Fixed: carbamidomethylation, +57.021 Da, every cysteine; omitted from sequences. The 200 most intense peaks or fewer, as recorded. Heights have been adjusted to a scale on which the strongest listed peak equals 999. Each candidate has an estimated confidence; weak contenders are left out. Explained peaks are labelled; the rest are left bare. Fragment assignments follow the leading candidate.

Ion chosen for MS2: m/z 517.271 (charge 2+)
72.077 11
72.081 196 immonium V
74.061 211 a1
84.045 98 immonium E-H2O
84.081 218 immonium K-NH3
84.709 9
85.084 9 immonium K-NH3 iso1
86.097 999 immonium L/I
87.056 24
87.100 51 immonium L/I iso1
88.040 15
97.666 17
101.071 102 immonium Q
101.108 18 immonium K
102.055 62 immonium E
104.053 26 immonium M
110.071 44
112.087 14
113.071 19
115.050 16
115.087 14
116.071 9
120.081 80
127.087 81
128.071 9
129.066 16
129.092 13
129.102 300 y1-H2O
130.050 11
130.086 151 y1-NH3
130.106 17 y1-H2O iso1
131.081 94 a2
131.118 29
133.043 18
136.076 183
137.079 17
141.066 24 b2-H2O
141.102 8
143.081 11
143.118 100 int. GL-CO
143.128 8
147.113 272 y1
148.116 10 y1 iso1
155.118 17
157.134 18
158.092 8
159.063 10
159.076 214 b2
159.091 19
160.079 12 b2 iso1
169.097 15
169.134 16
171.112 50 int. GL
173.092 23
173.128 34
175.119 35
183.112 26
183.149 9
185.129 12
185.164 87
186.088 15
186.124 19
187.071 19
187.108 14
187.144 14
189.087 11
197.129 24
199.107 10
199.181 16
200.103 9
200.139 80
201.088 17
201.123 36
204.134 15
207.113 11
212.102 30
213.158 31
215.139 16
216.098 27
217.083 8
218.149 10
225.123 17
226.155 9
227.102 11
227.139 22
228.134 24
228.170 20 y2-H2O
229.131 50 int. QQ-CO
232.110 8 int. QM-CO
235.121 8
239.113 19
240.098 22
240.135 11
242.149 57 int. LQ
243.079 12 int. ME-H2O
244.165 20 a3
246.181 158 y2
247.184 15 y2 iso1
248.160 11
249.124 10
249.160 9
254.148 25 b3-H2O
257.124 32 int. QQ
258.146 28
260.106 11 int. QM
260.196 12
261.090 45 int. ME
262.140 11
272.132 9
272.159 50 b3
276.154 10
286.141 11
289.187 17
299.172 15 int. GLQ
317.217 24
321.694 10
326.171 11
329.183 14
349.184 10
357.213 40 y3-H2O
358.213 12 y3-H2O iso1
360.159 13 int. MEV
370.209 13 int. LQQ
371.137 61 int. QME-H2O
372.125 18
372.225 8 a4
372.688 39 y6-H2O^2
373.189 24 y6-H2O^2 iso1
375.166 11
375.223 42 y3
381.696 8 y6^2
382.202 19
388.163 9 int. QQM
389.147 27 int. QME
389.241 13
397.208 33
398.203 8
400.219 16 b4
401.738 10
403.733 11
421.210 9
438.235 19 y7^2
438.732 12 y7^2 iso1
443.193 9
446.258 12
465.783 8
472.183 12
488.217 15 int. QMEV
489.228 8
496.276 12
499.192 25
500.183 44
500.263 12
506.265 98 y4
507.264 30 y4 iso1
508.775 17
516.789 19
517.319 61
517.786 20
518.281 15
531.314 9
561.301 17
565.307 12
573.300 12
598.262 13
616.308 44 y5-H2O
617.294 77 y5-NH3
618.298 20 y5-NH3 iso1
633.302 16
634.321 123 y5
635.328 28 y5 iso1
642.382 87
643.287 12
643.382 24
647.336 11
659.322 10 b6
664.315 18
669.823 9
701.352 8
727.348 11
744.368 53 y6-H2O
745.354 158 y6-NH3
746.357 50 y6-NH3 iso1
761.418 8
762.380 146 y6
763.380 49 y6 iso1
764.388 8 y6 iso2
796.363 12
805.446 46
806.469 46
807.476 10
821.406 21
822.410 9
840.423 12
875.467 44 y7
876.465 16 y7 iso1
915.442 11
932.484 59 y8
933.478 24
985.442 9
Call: TGLQQMEVK [0.99]
Modified residues: none; Molecular formula: C43H76N12O15S; Theoretical neutral mass: 1032.5274 Da; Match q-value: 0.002; Stretches of unproven order: none

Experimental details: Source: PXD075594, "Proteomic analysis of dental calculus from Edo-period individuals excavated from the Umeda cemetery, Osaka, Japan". Protein digestion was performed with trypsin. Fragmentation: HCD; instrument: Q Exactive Plus.